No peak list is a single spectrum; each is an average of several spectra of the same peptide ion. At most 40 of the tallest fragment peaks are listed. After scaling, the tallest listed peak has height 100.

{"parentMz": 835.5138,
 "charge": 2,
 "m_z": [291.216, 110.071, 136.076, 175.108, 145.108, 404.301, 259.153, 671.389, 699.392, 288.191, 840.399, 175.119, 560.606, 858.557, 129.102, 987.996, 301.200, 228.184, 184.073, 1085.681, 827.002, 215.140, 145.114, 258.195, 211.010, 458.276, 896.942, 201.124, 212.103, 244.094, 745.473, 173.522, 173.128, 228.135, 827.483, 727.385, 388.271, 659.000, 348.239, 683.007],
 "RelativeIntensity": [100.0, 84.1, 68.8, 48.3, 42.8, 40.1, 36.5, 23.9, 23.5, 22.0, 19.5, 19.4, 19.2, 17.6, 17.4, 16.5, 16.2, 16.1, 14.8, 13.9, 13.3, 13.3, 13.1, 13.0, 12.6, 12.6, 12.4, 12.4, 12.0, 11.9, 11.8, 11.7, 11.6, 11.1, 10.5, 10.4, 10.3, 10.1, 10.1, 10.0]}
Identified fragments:
intact tag 145.108
b1 259.153
y1 291.216
y2 404.301
a5 671.389
b5 699.392
y5 745.473
p-NH3^2+ 827.002
y6 858.557
y8 1085.681
What it could be:
1) (+144.10)-NINVNILNNLLK(+144.10): very strong
PTMs: an iTRAQ 4-plex tag on the N-terminus and an iTRAQ 4-plex tag on K12; Formula: C69[13C]6H132N20[15N]2O20; Protein's organism: Plasmodium falciparum; Order not fixed by the main ion series: I2-V4, N8-L10

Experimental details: The sample analysed here came from Plasmodium falciparum. Fragmentation was done with HCD.